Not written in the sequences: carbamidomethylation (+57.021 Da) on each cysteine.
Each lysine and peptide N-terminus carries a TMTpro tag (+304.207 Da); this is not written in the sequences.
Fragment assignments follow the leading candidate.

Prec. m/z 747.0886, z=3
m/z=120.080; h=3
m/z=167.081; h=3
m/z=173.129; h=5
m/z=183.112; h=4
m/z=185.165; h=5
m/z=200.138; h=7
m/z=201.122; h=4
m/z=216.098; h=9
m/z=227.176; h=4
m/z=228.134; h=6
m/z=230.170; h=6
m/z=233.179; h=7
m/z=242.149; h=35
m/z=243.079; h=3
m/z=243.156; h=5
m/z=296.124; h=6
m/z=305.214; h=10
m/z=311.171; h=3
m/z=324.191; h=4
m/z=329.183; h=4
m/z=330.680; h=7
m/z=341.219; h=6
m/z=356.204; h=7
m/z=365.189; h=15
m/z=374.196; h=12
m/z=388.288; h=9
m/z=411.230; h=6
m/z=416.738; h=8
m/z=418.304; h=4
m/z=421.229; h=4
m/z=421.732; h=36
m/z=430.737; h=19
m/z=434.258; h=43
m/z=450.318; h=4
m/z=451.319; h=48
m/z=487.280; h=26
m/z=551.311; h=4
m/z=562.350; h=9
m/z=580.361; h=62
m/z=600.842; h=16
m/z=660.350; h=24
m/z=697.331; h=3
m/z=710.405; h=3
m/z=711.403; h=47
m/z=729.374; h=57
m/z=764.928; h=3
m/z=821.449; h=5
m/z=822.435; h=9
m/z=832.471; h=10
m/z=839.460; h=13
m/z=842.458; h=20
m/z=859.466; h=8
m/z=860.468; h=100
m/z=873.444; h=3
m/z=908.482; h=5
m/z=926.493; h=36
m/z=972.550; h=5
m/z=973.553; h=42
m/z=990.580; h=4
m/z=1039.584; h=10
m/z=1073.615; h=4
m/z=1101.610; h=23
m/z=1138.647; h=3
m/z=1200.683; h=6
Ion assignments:
y1 +K 451.32
y2 +E 580.36
y3 +M 711.40
y3++ 356.20
y4 +Q 839.46
y5 +S 926.49
y6 +L 1039.58
y7 +V 1138.65
b1 +E 434.26
b3 +PE 660.35
b5 +SI 860.47
b6 +L 973.55
b7 +Q 1101.61
b8 +V 1200.68
y2-H2O 562.35
y4-H2O 821.45
y4-NH3 822.44
y4-H2O++ 411.23
y5-H2O 908.48
b4-H2O 729.37
b5-H2O 842.46
a5 832.47
a7 1073.62
int(SI-CO) 173.13
int(SI-H2O) 183.11
int(QV-CO) 200.14
int(SI) 201.12
int(SQ) 216.10
int(IL) 227.18
int(QV) 228.13
int(LQ) 242.15
int(LSQ-H2O) 311.17
int(LSQ) 329.18
int(LQV) 341.22
cleaved tag 305.21
Top candidate: EPESILQVLSQMEK (prob. 99%)
Modifications: only the fixed ones
Formula: C86[13C]14H169N19[15N]4O31S
Calculated monoisotopic mass: 2238.2427 Da
Mass error: +0.6 ppm
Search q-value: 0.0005
Protein match: Aspartate aminotransferase, cytoplasmic (GOT1, P17174)
Position in protein: 277-290
Measured neutral mass: 2238.244 Da

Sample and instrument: The sample originates from Homo sapiens. Conditions of this sample: run type: fraction series; material: spinal cord tissue; extract: high-pH reversed-phase peptide fraction; fraction: 06. Proteins were digested with trypsin. The peptide ions were fragmented by HCD; the mass spectrometer was Orbitrap Astral.